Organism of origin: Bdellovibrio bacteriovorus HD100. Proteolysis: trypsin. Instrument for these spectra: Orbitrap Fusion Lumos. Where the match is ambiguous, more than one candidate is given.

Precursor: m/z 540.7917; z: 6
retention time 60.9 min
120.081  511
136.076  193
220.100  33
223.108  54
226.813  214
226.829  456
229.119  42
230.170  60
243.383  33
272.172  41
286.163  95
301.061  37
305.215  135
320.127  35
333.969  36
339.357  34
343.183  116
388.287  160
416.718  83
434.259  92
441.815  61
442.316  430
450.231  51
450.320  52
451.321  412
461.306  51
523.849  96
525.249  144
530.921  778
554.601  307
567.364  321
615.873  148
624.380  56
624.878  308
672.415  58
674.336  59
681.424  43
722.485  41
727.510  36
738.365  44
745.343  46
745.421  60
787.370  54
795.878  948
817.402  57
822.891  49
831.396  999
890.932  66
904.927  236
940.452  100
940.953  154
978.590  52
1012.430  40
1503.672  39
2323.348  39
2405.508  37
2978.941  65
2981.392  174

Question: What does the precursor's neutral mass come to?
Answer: Using (m/z − 1.00728) × 6, the mass is 3238.707 Da.

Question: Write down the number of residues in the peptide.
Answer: Length: 19 residues.

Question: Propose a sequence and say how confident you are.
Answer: (tmtpro)-EHNFTREQQDAFAIDSYK(tmtpro)K(tmtpro) - 99%

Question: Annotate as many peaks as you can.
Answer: 120.081 [imm(F)]; 136.076 [imm(Y)]; 286.163 [b2++]; 305.215 [intact tag]; 343.183 [b3++]; 416.718 [b4++]; 434.259 [b1+]; 442.316 [y2++]; 451.321 [y1+]; 523.849 [y3++]; 567.364 [y4++]; 615.873 [y5-H2O++]; 624.878 [y5++]; 672.415 [y6-H2O++]; 681.424 [y6++]

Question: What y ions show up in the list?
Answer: y1, y2, y3, y4, y5 and y6.